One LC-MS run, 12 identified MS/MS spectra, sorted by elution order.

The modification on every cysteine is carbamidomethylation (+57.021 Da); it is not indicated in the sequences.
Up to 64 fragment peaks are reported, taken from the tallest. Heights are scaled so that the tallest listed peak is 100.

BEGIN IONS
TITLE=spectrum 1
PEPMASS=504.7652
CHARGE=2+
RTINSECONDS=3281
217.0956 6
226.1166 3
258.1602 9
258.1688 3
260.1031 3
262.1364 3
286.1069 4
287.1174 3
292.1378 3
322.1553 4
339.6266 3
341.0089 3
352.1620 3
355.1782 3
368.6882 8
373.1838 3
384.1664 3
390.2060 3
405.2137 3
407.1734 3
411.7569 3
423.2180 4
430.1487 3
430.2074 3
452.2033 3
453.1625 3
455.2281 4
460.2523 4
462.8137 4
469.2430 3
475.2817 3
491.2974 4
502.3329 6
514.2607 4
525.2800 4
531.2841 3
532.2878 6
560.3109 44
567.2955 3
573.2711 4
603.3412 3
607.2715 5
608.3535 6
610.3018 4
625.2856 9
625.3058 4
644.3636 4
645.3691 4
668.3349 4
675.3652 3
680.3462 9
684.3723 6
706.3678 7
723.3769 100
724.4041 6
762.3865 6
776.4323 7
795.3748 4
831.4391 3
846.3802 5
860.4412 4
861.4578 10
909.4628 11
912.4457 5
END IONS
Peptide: VWYGIQSR (probable)
Calculated mass: 1007.5189 Da
Precursor error: -3.0 ppm
Explained intensity: 41%
Cleavages seen: 4 of 7
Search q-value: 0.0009
Matched peaks:
| m/z | ion |
|---|---|
| 390.2060 | y3 |
| 560.3109 | y5 |
| 723.3769 | y6 |
| 909.4628 | y7 |
| 455.2281 | y7++ |
| 373.1838 | y3-NH3 |
| 258.1602 | a2 |

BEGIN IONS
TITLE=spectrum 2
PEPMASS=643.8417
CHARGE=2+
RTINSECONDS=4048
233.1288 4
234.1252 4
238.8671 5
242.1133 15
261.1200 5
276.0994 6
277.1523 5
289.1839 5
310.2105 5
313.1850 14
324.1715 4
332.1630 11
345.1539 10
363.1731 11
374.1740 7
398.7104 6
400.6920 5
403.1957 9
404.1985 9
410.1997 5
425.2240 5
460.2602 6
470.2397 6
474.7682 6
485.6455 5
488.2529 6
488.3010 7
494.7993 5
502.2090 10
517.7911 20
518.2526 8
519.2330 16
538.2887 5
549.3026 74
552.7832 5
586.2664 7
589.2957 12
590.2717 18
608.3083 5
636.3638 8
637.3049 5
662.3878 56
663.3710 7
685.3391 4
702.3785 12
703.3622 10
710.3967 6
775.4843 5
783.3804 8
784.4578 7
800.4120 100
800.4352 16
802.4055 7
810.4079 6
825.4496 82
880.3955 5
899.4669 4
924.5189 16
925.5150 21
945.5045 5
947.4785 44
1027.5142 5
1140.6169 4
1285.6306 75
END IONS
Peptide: FSQVYLPYAAK (confident)
Calculated mass: 1285.6707 Da
Precursor error: -1.4 ppm
Explained intensity: 29%
Cleavages seen: 5 of 10
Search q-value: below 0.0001
Matched peaks:
| m/z | ion |
|---|---|
| 289.1839 | y3 |
| 549.3026 | y5 |
| 662.3878 | y6 |
| 825.4496 | y7 |
| 924.5189 | y8 |
| 345.1539 | b3-H2O |
| 332.1630 | int. PYA |
| 403.1957 | int. PYAA |

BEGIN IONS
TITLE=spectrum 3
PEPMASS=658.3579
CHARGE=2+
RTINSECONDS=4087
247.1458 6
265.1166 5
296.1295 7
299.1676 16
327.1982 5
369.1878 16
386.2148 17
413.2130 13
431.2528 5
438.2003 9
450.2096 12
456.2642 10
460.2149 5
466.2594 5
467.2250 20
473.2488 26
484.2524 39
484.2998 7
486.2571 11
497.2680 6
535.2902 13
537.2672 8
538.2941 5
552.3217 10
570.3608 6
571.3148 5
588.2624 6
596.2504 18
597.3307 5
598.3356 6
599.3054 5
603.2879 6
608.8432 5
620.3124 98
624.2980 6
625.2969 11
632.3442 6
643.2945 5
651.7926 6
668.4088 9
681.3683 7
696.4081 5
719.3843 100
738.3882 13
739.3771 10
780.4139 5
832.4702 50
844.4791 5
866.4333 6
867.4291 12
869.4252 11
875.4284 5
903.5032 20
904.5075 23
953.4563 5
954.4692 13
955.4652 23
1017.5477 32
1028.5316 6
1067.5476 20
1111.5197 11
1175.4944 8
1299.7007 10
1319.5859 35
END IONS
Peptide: ANINALVFSPNR (confident)
Calculated mass: 1314.7044 Da
Precursor error: -2.4 ppm
Explained intensity: 52%
Cleavages seen: 7 of 11
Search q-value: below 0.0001
Matched peaks:
| m/z | ion |
|---|---|
| 386.2148 | y3 |
| 473.2488 | y4 |
| 620.3124 | y5 |
| 719.3843 | y6 |
| 832.4702 | y7 |
| 903.5032 | y8 |
| 1017.5477 | y9 |
| 299.1676 | b3 |
| 413.2130 | b4 |
| 484.2524 | b5 |
| 597.3307 | b6 |
| 696.4081 | b7 |
| 369.1878 | y3-NH3 |
| 603.2879 | y5-NH3 |
| 467.2250 | b5-NH3 |
| 668.4088 | a7 |
| 247.1458 | int. VF |

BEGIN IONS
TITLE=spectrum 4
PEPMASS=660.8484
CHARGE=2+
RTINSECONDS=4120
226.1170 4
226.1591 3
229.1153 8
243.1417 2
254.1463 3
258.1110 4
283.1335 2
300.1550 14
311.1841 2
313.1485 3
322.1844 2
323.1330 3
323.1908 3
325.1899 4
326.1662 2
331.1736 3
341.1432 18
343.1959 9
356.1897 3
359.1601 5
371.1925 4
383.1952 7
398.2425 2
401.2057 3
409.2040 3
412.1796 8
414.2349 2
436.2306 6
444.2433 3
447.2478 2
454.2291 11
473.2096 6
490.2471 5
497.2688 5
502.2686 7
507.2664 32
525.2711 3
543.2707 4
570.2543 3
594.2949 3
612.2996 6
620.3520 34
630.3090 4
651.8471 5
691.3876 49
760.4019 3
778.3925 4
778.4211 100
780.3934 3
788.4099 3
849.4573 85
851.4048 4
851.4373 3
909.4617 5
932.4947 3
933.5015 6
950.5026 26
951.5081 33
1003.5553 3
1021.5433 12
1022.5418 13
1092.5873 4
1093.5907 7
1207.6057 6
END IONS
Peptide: LDAATASAIANFR (confident)
Calculated mass: 1319.6834 Da
Precursor error: -0.8 ppm
Explained intensity: 70%
Cleavages seen: 11 of 12
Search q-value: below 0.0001
Matched peaks:
| m/z | ion |
|---|---|
| 322.1844 | y2 |
| 436.2306 | y3 |
| 507.2664 | y4 |
| 620.3520 | y5 |
| 691.3876 | y6 |
| 778.4211 | y7 |
| 849.4573 | y8 |
| 950.5026 | y9 |
| 1021.5433 | y10 |
| 1092.5873 | y11 |
| 1207.6057 | y12 |
| 229.1153 | b2 |
| 300.1550 | b3 |
| 371.1925 | b4 |
| 630.3090 | b7 |
| 760.4019 | y7-H2O |
| 932.4947 | y9-H2O |
| 502.2686 | y10-H2O++ |
| 454.2291 | b5-H2O |
| 525.2711 | b6-H2O |
| 612.2996 | b7-H2O |
| 343.1959 | a4 |
| 651.8471 | precursor-H2O++ |
| 1022.5418 | y10 iso1 |

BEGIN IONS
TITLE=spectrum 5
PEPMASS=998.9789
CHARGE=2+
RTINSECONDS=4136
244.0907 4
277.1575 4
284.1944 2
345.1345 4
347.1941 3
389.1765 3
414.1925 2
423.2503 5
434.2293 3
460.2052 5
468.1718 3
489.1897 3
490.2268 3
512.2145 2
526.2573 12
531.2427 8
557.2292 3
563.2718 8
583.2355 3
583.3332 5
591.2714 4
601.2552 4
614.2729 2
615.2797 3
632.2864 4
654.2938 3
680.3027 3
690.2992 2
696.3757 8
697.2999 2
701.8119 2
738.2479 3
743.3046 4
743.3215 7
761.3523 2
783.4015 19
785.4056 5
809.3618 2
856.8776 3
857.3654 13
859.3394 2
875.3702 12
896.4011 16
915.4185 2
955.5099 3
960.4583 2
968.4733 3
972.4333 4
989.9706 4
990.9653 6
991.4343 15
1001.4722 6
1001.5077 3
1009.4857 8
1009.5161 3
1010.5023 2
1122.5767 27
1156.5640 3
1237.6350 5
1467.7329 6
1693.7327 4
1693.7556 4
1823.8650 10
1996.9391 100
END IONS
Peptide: LGSDSATENPLESGISYTR (probable)
Calculated mass: 1995.9385 Da
Precursor error: +2.4 ppm
Explained intensity: 52%
Cleavages seen: 8 of 18
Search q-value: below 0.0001
Matched peaks:
| m/z | ion |
|---|---|
| 526.2573 | y4 |
| 696.3757 | y6 |
| 783.4015 | y7 |
| 1122.5767 | y10 |
| 460.2052 | b5 |
| 531.2427 | b6 |
| 632.2864 | b7 |
| 875.3702 | b9 |
| 972.4333 | b10 |
| 614.2729 | b7-H2O |
| 743.3215 | b8-H2O |
| 857.3654 | b9-H2O |
| 989.9706 | precursor-H2O++ |
| 1996.9391 | precursor |
Likely also present: SAQEGQNQFLSM(ox)VESEAK, 2+, precursor 999.96. Ions: y3 347.1941, y5 563.2718, b6 601.2552, y8 896.4011, y9 1009.4857, y10 1156.5640

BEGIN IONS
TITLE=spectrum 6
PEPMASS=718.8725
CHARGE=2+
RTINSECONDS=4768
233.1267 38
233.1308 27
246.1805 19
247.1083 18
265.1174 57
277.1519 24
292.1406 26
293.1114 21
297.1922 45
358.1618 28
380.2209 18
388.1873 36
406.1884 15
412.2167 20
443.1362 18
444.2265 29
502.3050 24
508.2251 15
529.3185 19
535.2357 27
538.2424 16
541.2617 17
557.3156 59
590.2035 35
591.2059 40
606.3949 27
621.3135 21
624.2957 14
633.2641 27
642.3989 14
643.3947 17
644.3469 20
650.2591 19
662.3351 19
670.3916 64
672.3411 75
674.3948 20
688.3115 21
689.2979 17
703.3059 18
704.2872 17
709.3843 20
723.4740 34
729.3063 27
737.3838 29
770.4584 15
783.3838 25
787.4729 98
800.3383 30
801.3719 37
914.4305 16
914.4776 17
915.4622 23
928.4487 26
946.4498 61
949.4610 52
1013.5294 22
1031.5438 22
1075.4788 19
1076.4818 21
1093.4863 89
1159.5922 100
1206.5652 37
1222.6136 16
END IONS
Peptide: EYIEDPAKM(ox)LLV (confident)
Calculated mass: 1435.7269 Da
Precursor error: +2.5 ppm
Explained intensity: 46%
Cleavages seen: 7 of 11
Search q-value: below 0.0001
Matched peaks:
| m/z | ion |
|---|---|
| 787.4729 | y7 |
| 1031.5438 | y9 |
| 293.1114 | b2 |
| 535.2357 | b4 |
| 650.2591 | b5 |
| 946.4498 | b8 |
| 1093.4863 | b9 |
| 1206.5652 | b10 |
| 723.4740 | y7-CH4SO |
| 770.4584 | y7-NH3 |
| 1013.5294 | y9-H2O |
| 388.1873 | b3-H2O |
| 729.3063 | b6-H2O |
| 800.3383 | b7-H2O |
| 928.4487 | b8-H2O |
| 1075.4788 | b9-H2O |
| 538.2424 | b9-H2O++ |
| 265.1174 | a2 |
| 297.1922 | int. PAK |
| 358.1618 | int. IED |
| 412.2167 | int. DPAK |
| 444.2265 | int. PAKM(ox) |
| 502.3050 | int. KM(ox)LL |
| 670.3916 | int. PAKM(ox)LL |
| 1076.4818 | b9-H2O iso1 |

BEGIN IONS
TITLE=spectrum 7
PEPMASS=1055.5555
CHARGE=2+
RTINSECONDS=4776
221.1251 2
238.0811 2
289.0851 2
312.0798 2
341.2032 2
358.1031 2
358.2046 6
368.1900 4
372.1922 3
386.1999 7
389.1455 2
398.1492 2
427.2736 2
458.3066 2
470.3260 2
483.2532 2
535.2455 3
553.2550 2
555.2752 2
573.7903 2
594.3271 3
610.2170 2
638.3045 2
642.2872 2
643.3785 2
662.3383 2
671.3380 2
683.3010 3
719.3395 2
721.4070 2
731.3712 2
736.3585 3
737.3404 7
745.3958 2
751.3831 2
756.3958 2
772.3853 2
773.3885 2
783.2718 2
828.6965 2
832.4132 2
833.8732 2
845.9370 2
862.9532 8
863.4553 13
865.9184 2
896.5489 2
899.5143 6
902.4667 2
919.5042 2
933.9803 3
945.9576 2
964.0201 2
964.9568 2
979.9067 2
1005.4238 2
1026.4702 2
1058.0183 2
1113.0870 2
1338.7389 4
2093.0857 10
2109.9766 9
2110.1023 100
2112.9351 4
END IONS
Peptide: QGSLPSTTPVNEGGISDIIPK (probable)
Calculated mass: 2109.0954 Da
Precursor error: +0.5 ppm
Explained intensity: 56%
Cleavages seen: 7 of 20
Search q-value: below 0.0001
Matched peaks:
| m/z | ion |
|---|---|
| 470.3260 | y4 |
| 899.5143 | y9 |
| 1338.7389 | y13 |
| 862.9532 | y17++ |
| 919.5042 | y18++ |
| 386.1999 | b4 |
| 483.2532 | b5 |
| 671.3380 | b7 |
| 772.3853 | b8 |
| 368.1900 | b4-H2O |
| 553.2550 | b6-NH3 |
| 358.2046 | a4 |
| 2110.1023 | precursor |
| 863.4553 | y17++ iso1 |

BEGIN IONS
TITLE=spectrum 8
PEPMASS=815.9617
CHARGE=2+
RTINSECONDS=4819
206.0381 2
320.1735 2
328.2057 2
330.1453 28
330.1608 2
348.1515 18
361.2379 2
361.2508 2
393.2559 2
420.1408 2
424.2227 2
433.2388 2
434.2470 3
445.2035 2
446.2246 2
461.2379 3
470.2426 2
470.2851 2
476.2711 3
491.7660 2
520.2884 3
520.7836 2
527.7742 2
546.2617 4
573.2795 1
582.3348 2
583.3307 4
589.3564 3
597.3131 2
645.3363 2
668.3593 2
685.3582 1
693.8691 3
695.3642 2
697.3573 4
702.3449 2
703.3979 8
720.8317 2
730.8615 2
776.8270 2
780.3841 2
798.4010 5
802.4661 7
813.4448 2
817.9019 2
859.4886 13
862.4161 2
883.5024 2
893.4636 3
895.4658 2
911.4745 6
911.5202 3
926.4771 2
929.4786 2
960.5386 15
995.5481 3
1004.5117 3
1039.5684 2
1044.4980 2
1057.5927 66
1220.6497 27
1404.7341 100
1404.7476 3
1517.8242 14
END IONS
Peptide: ILPSYPTGVNIDTLK (confident)
Calculated mass: 1629.8978 Da
Precursor error: +6.8 ppm
Explained intensity: 65%
Cleavages seen: 10 of 14
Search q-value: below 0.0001
Matched peaks:
| m/z | ion |
|---|---|
| 476.2711 | y4 |
| 589.3564 | y5 |
| 703.3979 | y6 |
| 802.4661 | y7 |
| 859.4886 | y8 |
| 960.5386 | y9 |
| 1057.5927 | y10 |
| 1220.6497 | y11 |
| 1404.7341 | y13 |
| 1517.8242 | y14 |
| 1039.5684 | y10-H2O |
| 520.2884 | y10-H2O++ |
| 520.7836 | y10-NH3++ |
| 645.3363 | y12-H2O++ |
| 693.8691 | y13-H2O++ |
| 461.2379 | int. LPSY |

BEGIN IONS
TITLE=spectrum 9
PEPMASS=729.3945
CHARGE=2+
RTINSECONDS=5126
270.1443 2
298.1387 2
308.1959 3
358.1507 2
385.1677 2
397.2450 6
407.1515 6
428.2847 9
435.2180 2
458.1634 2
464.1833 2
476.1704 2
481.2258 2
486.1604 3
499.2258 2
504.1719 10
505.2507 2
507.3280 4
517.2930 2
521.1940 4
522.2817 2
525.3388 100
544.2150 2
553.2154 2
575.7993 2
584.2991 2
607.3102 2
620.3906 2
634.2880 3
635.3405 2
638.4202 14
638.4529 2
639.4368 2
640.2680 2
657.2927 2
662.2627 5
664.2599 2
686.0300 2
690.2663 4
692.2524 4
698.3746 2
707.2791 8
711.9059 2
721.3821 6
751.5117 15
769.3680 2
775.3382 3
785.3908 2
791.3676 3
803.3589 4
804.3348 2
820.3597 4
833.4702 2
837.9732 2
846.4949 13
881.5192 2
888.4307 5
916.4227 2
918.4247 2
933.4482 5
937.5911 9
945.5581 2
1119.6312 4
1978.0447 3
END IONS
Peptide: YGEGNWLLPPIAK (confident)
Calculated mass: 1456.7715 Da
Precursor error: +2.1 ppm
Explained intensity: 58%
Cleavages seen: 6 of 12
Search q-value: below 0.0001
Matched peaks:
| m/z | ion |
|---|---|
| 428.2847 | y4 |
| 525.3388 | y5 |
| 638.4202 | y6 |
| 751.5117 | y7 |
| 937.5911 | y8 |
| 407.1515 | b4 |
| 521.1940 | b5 |
| 707.2791 | b6 |
| 820.3597 | b7 |
| 933.4482 | b8 |
| 504.1719 | b5-NH3 |
| 916.4227 | b8-NH3 |
| 308.1959 | int. LPP |
| 358.1507 | int. GNW |

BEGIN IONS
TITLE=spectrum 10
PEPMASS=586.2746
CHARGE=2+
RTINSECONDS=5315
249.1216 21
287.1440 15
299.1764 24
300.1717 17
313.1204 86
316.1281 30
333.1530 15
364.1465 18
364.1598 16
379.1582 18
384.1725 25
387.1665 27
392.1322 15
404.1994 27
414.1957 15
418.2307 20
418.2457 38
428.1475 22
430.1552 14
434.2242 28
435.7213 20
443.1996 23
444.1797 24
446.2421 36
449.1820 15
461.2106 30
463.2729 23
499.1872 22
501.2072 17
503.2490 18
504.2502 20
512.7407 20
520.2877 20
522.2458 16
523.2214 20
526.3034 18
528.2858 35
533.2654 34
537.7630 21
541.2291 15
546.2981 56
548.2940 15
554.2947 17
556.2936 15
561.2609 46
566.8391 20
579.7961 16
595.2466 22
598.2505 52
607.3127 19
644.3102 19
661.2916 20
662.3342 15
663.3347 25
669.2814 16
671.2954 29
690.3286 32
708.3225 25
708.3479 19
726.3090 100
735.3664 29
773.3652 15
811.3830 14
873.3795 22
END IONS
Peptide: GLQFGAGIDFM(ox) (confident)
Calculated mass: 1170.5379 Da
Precursor error: -2.8 ppm
Explained intensity: 30%
Cleavages seen: 7 of 10
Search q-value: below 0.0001
Matched peaks:
| m/z | ion |
|---|---|
| 313.1204 | y2 |
| 428.1475 | y3 |
| 541.2291 | y4 |
| 598.2505 | y5 |
| 669.2814 | y6 |
| 726.3090 | y7 |
| 873.3795 | y8 |
| 446.2421 | b4 |
| 249.1216 | y2-CH4SO |
| 364.1465 | y3-CH4SO |
| 523.2214 | y4-H2O |
| 556.2936 | b6-H2O |
| 418.2457 | a4 |
| 333.1530 | int. QFG |

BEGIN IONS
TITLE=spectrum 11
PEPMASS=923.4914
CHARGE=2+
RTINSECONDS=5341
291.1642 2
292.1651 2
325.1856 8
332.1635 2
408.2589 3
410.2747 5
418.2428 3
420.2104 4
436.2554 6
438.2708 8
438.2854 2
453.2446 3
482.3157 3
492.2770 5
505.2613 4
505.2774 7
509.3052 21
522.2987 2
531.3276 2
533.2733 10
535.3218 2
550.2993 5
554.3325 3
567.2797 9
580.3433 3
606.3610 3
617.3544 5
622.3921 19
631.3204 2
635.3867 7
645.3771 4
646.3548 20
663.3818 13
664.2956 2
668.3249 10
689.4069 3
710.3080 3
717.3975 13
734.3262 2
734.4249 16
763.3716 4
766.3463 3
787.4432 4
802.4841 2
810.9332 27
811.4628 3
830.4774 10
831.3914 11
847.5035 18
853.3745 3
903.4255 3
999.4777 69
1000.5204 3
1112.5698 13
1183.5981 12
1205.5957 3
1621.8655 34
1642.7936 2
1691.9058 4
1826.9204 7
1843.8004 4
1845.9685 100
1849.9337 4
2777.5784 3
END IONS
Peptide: GPAPLNLAIPAYTFEGSK (confident)
Calculated mass: 1844.9672 Da
Precursor error: +0.5 ppm
Explained intensity: 76%
Cleavages seen: 12 of 17
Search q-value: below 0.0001
Matched peaks:
| m/z | ion |
|---|---|
| 291.1642 | y3 |
| 420.2104 | y4 |
| 567.2797 | y5 |
| 668.3249 | y6 |
| 831.3914 | y7 |
| 999.4777 | y9 |
| 1112.5698 | y10 |
| 1183.5981 | y11 |
| 810.9332 | y15++ |
| 1691.9058 | y16 |
| 436.2554 | b5 |
| 550.2993 | b6 |
| 663.3818 | b7 |
| 734.4249 | b8 |
| 847.5035 | b9 |
| 418.2428 | b5-H2O |
| 533.2733 | b6-NH3 |
| 645.3771 | b7-H2O |
| 646.3548 | b7-NH3 |
| 717.3975 | b8-NH3 |
| 830.4774 | b9-NH3 |
| 408.2589 | a5 |
| 635.3867 | a7 |
| 1845.9685 | precursor |
| 325.1856 | int. PLN |
| 438.2708 | int. PLNL |
| 509.3052 | int. PLNLA |
| 606.3610 | int. PAPLNL |
| 622.3921 | int. PLNLAI |

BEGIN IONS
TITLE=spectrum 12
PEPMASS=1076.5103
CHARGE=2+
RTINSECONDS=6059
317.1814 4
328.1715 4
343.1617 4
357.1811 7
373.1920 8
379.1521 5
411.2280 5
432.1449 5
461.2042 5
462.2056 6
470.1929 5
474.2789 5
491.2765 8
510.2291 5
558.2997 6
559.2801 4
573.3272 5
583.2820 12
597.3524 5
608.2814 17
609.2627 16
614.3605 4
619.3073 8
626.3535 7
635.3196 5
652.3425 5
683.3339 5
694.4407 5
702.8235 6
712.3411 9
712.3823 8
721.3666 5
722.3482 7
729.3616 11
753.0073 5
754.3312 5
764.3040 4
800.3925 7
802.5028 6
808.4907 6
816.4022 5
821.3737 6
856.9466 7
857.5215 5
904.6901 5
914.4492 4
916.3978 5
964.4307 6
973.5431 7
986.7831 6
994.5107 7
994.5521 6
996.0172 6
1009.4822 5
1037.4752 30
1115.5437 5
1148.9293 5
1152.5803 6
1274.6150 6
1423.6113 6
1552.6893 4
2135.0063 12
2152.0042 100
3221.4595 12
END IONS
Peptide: GMALNLEADTVGCVLFGNDR (probable)
Calculated mass: 2151.0089 Da
Precursor error: -1.3 ppm
Explained intensity: 24%
Cleavages seen: 9 of 19
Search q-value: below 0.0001
Matched peaks:
| m/z | ion |
|---|---|
| 461.2042 | y4 |
| 608.2814 | y5 |
| 721.3666 | y6 |
| 1037.4752 | y9 |
| 619.3073 | y11++ |
| 712.3411 | y13++ |
| 1552.6893 | y14 |
| 373.1920 | b4 |
| 729.3616 | b7 |
| 800.3925 | b8 |
| 1115.5437 | b11 |
| 583.2820 | b6-NH3 |
| 357.1811 | int. NLE |

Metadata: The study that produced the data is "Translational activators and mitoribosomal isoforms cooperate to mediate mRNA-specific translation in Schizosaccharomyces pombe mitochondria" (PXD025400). The analysed material came from Schizosaccharomyces pombe 927. Recorded for this sample: material: mitochondria; extract: anti-cMyc immunoprecipitate. Proteolysis was carried out with trypsin. The instrument used was timsTOF Pro.